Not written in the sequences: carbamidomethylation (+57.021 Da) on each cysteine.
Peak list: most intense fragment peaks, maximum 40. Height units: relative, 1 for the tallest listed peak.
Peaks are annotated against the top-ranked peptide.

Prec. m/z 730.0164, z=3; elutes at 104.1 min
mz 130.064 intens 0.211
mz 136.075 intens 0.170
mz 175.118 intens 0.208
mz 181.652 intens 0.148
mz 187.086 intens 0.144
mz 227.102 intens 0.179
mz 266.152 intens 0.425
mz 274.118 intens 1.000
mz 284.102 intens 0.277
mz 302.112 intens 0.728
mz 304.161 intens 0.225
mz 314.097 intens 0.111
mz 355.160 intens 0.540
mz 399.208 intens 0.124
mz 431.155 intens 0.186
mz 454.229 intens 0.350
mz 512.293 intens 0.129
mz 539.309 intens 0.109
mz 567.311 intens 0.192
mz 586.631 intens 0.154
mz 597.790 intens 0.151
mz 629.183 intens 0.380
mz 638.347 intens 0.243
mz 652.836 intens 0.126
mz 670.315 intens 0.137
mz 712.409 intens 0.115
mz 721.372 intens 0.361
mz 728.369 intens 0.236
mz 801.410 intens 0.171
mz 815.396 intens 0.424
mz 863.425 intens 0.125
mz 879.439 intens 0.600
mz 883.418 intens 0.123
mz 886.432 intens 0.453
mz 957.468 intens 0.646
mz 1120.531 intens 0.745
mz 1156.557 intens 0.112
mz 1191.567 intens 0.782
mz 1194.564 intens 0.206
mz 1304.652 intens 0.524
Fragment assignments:
175.118,y(1)
399.208,y(3)
512.293,y(4)
728.369,y(6)
815.396,y(7)
886.432,y(8)
957.468,y(9)
1120.531,y(10)
1191.567,y(11)
1304.652,y(12)
652.836,y(12)^2+
879.439,y(16)^2+
586.631,y(16)^3+
302.112,b(2)
431.155,b(3)
284.102,b(2)-18
274.118,a(2)
227.102,int(EP)
355.160,int(PEQ)
454.229,int(PEQV)
567.311,int(PEQVL)
638.347,int(PEQVLA)
136.075,imm. Y
Proposed peptide: DWEPEQVLAYAASSEIHSR
Confidence in the match: 0.99
Molecular formula: C96H142N26O33 | Theoretical neutral mass: 2187.0233 Da | Error: +1.9 ppm | Intensity explained: 73% | Backbone bonds with an ion: 12 of 18 | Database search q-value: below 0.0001 | Species: Mycobacterium tuberculosis

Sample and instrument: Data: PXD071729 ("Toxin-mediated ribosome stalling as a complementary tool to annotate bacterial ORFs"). Organism: Mycobacterium tuberculosis H37Rv. Digestion protease: trypsin. The instrument used was Orbitrap Eclipse.